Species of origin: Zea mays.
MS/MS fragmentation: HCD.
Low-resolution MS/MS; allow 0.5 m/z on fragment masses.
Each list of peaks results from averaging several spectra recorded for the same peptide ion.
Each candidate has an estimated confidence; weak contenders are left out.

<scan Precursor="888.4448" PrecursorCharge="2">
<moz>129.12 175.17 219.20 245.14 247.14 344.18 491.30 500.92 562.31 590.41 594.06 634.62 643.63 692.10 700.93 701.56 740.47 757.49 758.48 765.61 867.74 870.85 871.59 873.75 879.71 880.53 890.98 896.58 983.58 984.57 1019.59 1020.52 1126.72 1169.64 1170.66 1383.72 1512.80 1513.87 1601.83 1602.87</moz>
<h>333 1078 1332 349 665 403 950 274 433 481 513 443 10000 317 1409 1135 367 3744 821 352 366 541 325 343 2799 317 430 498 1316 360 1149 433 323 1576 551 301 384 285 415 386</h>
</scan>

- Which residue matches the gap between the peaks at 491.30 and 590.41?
  The spacing comes out at 99.11. That corresponds to valine (V), residue mass 99.07.

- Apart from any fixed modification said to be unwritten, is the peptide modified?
  Negative.

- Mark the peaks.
  175.17 is y1, 757.49 is y9, 500.92 is y11^2, 594.06 is y12^2, 643.63 is y13^2, 700.93 is y14^2, 765.61 is y15^2, 247.14 is b2, 491.30 is b4, 590.41 is b5, 1019.59 is b8, 1601.83 is b16, 245.14 is y2-17, 740.47 is y9-17, 896.58 is y10-17, 983.58 is y11-17, 1169.64 is y12-17, 692.10 is y14-18^2, 1512.80 is y15-17, 219.20 is a2, 562.31 is a5, 879.71 is prec-18^2, 984.57 is y11-17+i, 1020.52 is b8+i, 1170.66 is y12-17+i, 1513.87 is y15-17+i, 1602.87 is b16+i

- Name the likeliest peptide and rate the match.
  FVEDVWSRPGGGGGISR
Confidence: 99%

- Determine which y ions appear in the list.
  y1, y9, y11, y12, y13, y14 and y15.

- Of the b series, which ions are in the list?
  b2, b4, b5, b8 and b16.